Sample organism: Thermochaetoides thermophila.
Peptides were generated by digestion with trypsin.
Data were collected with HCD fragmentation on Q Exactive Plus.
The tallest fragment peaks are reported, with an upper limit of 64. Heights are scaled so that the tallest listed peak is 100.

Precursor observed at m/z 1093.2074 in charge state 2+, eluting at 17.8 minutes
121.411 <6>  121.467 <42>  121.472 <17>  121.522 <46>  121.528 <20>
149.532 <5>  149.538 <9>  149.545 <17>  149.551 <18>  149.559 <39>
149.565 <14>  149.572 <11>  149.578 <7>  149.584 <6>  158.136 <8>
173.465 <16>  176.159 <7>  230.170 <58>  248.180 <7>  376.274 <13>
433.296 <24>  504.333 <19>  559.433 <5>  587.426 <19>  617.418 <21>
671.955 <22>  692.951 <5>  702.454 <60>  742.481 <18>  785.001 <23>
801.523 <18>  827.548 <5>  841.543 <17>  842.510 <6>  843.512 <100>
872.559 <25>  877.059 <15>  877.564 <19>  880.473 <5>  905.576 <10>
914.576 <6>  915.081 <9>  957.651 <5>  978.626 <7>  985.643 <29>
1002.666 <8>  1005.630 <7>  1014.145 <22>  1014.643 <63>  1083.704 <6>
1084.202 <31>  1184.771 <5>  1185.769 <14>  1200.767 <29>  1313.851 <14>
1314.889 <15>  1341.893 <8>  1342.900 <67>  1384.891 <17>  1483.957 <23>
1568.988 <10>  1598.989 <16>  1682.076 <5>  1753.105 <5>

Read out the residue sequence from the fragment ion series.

At charge 2+, a precursor m/z of 1093.2074 gives a neutral mass of 2184.400 Da.

In the y series, reading runs from the C-terminus and begins at water plus a proton (19.018):
y1 376.274: +357.256 = K(+229.16)
y2 433.296: +57.022 = G
y3 504.333: +71.037 = A
y4 617.418: +113.085 = L/I
y6 843.512: +226.094 = maybe E + P; order not shown
y7 1200.767: +357.255 = K(+229.16)
y8 1313.851: +113.084 = L/I
y9 1384.891: +71.040 = A
y10 1483.957: +99.066 = V
y11 1598.989: +115.032 = D
MH+ - last y ion: 586.42 = K(+229.16) with the terminal +229.16

Reading the b ions from the N-terminus, with a proton (1.007) as the start:
b1 587.426: +586.419 = K(+229.16) with the terminal +229.16
b2 702.454: +115.028 = D
b3 801.523: +99.069 = V
b4 872.559: +71.036 = A
b5 985.643: +113.084 = L/I
b6 1342.900: +357.257 = K(+229.16)
b8 1568.988: +226.088 = maybe E + P; order not shown
b9 1682.076: +113.088 = L/I
b10 1753.105: +71.029 = A
Beyond the last b ion, up to the whole peptide (MH+, less water): 414.29 = maybe G + K(+229.16); order not shown

What the steps support is [+229.1629]-K[+229.1629]DVALK[+229.1629]{226.088}LAGK[+229.1629]; they leave the rest open. Leu and Ile weigh the same, so both are written L.

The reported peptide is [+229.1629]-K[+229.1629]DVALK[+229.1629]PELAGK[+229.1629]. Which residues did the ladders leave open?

- PE: calculated 226.095, observed 226.088
Whole peptide: calculated 2184.402 Da, measured 2184.400.

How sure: high
Assigned peaks: 230.17: tag ion, 376.27: y1, 433.30: y2, 504.33: y3, 559.43: a1, 587.43: b1, 617.42: y4, 671.96: b6^2, 692.95: y9^2, 702.45: b2, 742.48: y10^2, 785.00: b8^2, 801.52: b3, 841.54: b9^2, 843.51: y6, 872.56: b4, 877.06: b10^2, 877.56: b10^2 13C, 905.58: b11^2, 957.65: a5, 985.64: b5, 1084.20: precursor-H2O^2, 1200.77: y7, 1313.85: y8, 1342.90: b6, 1384.89: y9, 1483.96: y10, 1568.99: b8, 1598.99: y11, 1682.08: b9, 1753.11: b10